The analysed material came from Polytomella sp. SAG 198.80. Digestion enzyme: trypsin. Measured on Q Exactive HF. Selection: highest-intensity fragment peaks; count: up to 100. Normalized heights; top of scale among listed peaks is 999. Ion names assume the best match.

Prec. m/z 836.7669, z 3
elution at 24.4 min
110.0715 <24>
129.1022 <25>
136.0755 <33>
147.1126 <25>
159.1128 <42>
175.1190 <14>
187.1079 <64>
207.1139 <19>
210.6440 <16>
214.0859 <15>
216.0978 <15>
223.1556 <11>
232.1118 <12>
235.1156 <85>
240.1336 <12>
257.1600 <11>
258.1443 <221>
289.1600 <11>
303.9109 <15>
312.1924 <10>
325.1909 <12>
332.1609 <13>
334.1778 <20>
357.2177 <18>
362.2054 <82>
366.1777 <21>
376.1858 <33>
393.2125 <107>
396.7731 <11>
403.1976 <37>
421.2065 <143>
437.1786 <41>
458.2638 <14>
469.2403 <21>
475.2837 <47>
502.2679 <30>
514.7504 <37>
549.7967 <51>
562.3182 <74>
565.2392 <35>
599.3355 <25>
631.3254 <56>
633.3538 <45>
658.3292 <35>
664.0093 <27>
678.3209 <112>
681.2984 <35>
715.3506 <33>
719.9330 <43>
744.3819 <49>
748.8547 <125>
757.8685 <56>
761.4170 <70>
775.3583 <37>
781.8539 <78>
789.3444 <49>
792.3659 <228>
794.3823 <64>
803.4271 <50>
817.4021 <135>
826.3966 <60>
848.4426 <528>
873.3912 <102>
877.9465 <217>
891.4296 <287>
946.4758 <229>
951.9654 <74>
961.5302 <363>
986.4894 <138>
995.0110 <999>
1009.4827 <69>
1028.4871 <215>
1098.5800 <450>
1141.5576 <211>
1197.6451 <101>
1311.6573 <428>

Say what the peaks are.
y1 = 147.1126 | y3 = 362.2054 | y4 = 475.2837 | y5 = 562.3182 | y6 = 633.3538 | y7 = 761.4170 | y8 = 848.4426 | y9 = 961.5302 | y10 = 1098.5800 | y10++ = 549.7967 | y11 = 1197.6451 | y11++ = 599.3355 | y16++ = 877.9465 | y17++ = 946.4758 | y18++ = 995.0110 | b2 = 187.1079 | b3 = 258.1443 | b4 = 421.2065 | y1-H2O = 129.1022 | y2-H2O = 257.1600 | y4-NH3 = 458.2638 | y7-NH3 = 744.3819 | y18-NH3++ = 986.4894 | b3-H2O = 240.1336 | b4-H2O = 403.1976 | b5-H2O = 502.2679 | a2 = 159.1128 | a4 = 393.2125 | int SQ = 216.0978 | int VAY = 334.1778 | int PHSD = 437.1786 | int PHSDQ = 565.2392 | int PHSDQL = 678.3209 | Imm-H = 110.0715 | Imm-Y = 136.0755

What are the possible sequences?
SVAYVPHSDQLNVHISQASLSQK [0.99]

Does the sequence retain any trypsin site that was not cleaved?
None.

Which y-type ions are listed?
y1, y3, y4, y5, y6, y7, y8, y9, y10, y11, y16, y17 and y18.

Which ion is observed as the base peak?
Assignment for m/z 995.0110: y18++, i.e. the last 18 residues (PHSDQLNVHISQASLSQK), charge 2+.